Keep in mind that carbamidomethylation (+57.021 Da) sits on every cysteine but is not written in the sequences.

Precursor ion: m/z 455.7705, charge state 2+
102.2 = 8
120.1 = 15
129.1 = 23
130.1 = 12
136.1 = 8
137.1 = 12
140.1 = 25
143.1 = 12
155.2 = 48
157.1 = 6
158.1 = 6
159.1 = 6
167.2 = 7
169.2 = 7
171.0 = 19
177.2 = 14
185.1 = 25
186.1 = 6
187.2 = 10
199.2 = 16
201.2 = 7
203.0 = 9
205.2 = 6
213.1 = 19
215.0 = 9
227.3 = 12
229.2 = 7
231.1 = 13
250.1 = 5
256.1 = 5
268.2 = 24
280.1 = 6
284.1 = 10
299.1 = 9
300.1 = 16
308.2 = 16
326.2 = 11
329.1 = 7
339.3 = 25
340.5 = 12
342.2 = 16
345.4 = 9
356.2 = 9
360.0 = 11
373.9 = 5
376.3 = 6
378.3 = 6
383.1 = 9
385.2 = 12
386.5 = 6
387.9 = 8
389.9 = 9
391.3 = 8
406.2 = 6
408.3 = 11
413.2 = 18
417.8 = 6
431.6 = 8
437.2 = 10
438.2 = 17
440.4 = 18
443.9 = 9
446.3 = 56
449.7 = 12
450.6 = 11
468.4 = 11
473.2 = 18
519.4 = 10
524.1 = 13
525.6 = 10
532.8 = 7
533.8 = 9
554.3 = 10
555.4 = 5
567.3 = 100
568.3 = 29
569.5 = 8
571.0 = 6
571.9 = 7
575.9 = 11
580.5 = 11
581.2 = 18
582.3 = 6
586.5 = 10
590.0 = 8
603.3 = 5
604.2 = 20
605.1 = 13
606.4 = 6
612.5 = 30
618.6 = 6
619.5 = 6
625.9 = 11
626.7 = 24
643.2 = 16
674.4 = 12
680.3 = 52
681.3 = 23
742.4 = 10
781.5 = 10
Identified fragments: 567.3 -> y5 | 446.3 -> precursor-H2O²⁺ | 680.3 -> y6 | 155.2 -> y1 | 568.3 -> y5 M+1 | 339.3 -> y3 | 268.2 -> y2 | 681.3 -> y6 M+1 | 213.1 -> b2-H2O | 643.2 -> b6 | 231.1 -> b2 | 137.1 -> y1-H2O | 326.2 -> b3-H2O | 781.5 -> y7 | 554.3 -> b5-H2O | 203.0 -> a2 | 391.3 -> y7²⁺ | 102.2 -> a1 | 250.1 -> y2-H2O
What it could be:
  ETLLDAIK[+8.0142] [99%]
PTMs: a heavy SILAC label on K8
Chemical formula: C34[13C]6H71N7[15N]2O14
Precursor error: +0.2 ppm
Cleavages seen: 6 of 7
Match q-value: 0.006
Observed mass: 909.526 Da
Stretches of unproven order: L4-D5

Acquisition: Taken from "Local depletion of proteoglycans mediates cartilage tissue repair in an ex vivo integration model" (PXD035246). Sample from Sus scrofa domesticus. Conditions of this sample: material: articular cartilage explant; medium: SILAC DMEM with 10% dialyzed FBS, heavy arginine and lysine. Cleavage enzyme: trypsin. Spectra were acquired by HCD fragmentation; the instrument was Orbitrap Fusion Lumos. Fragments were measured at unit resolution, so match them within 0.5 m/z.